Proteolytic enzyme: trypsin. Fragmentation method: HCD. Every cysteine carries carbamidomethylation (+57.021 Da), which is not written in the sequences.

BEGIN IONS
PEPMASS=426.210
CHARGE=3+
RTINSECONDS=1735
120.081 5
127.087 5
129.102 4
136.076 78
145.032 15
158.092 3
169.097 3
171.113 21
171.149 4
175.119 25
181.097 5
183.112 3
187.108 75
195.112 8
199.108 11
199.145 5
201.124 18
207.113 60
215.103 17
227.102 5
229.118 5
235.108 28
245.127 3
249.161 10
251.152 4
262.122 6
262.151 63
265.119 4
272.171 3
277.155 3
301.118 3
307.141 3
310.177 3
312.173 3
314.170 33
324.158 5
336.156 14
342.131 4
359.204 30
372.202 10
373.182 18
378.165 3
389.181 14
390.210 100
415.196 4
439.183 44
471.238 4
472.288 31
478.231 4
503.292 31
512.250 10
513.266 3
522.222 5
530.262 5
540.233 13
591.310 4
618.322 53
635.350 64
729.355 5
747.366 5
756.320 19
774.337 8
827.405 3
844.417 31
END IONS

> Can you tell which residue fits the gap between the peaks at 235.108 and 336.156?
Observed 101.048, residue mass 101.048, matched to threonine (T).

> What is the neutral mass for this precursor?
Applying (m/z − 1.00728) × 3 yields 1275.608 Da.

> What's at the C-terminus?
Arginine, written R.

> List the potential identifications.
- AYTPPEDLQSR | 99%

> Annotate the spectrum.
* 175.119 = y1
* 262.151 = y2
* 390.210 = y3
* 503.292 = y4
* 618.322 = y5
* 747.366 = y6
* 844.417 = y7
* 471.238 = y8²⁺
* 235.108 = b2
* 336.156 = b3
* 530.262 = b5
* 774.337 = b7
* 158.092 = y1-NH3
* 245.127 = y2-NH3
* 372.202 = y3-H2O
* 373.182 = y3-NH3
* 729.355 = y6-H2O
* 415.196 = b4-H2O
* 512.250 = b5-H2O
* 756.320 = b7-H2O
* 207.113 = a2
* 171.113 = int. TP-CO
* 181.097 = int. TP-H2O
* 195.112 = int. PP
* 199.108 = int. TP
* 201.124 = int. DL-CO
* 227.102 = int. PE
* 229.118 = int. DL
* 265.119 = int. YT
* 324.158 = int. PPE
* 342.131 = int. PED
* 439.183 = int. PPED
* 136.076 = Imm-Y

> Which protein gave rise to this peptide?
Large ribosomal subunit protein mL50 (MRPL50, Q8N5N7), residues 59 to 69.

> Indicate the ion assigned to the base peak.
The signal at m/z 390.210 is annotated y3: the last 3 residues (QSR), charge 1+.

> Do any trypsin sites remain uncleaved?
Zero.

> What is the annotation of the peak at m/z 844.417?
m/z 844.417, ion y7, the last 7 residues (PEDLQSR), charge 1+.